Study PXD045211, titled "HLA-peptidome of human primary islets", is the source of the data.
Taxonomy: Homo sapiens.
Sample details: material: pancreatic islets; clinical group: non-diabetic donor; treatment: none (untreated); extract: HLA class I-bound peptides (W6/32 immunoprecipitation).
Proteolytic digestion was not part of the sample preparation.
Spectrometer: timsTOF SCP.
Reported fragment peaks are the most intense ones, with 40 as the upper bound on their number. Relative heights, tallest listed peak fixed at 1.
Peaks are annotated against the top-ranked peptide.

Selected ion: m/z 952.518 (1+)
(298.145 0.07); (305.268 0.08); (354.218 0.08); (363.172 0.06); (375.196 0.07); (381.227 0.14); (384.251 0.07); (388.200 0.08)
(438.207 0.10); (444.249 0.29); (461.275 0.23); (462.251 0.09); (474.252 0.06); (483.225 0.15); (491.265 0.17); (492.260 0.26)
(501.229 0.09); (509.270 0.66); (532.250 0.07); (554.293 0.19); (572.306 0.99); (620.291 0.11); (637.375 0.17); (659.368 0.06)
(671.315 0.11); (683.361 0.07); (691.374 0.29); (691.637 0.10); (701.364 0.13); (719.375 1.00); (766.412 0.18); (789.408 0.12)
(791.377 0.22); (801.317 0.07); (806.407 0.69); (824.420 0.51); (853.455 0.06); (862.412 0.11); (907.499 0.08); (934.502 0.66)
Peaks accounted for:
509.270: y4
637.375: y5 +K
766.412: y6 +E
853.455: y7 +S
444.249: b4
572.306: b5 +Q
719.375: b6 +F
806.407: b7 +S
491.265: y4-H2O
492.260: y4-NH3
554.293: b5-H2O
701.364: b6-H2O
691.374: a6
934.502: precursor-H2O
363.172: int QFS
Shortlist:
- VSEKQFSK | 99%
Modified residues: none; Calculated mass: 951.5025 Da; Backbone bonds with an ion: 7 of 7; Protein match: Ribosomal protein eL22-like (RPL22L1, Q6P5R6); Location: 67-74; Taxon: Homo sapiens; Precursor neutral mass: 951.511 Da; Order not shown by the fragments: none